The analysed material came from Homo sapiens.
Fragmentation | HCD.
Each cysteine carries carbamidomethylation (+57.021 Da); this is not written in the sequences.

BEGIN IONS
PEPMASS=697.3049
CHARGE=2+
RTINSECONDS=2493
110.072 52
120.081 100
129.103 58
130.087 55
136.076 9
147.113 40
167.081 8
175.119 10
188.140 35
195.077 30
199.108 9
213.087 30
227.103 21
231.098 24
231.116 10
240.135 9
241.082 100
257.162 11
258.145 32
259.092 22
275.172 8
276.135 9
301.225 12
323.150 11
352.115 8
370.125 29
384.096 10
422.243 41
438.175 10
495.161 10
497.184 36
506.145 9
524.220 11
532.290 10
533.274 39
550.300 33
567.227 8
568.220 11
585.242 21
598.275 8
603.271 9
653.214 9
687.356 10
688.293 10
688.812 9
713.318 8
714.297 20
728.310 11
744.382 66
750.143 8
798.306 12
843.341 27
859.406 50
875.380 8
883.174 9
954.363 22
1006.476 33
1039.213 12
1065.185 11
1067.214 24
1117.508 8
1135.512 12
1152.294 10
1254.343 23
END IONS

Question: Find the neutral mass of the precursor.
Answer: With 1.00728 as the proton mass, (m/z − 1.00728) × 2 = 1392.595 Da.

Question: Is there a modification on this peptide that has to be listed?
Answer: No, nothing to report.

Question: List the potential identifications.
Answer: EEEFDGHQFQK - firm, 99%

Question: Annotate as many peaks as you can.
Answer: 110.072 = Imm-H, 120.081 = Imm-F, 129.103 = y1-H2O, 130.087 = y1-NH3, 147.113 = y1, 231.098 = a2, 241.082 = b2-H2O, 257.162 = y2-H2O, 258.145 = y2-NH3, 259.092 = b2, 275.172 = y2, 276.135 = QF internal, 323.150 = GHQ internal, 370.125 = b3-H2O, 422.243 = y3, 438.175 = DGHQ internal, 532.290 = y4-H2O, 533.274 = y4-NH3, 550.300 = y4, 687.356 = y5, 688.293 = parent-H2O(2+), 744.382 = y6, 859.406 = y7, 954.363 = b8-H2O, 1006.476 = y8, 1117.508 = y9-H2O, 1135.512 = y9

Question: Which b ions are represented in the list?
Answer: b2.

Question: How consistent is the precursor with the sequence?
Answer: The calculated m/z equals 697.3046; accordingly, the error equals +0.5 ppm.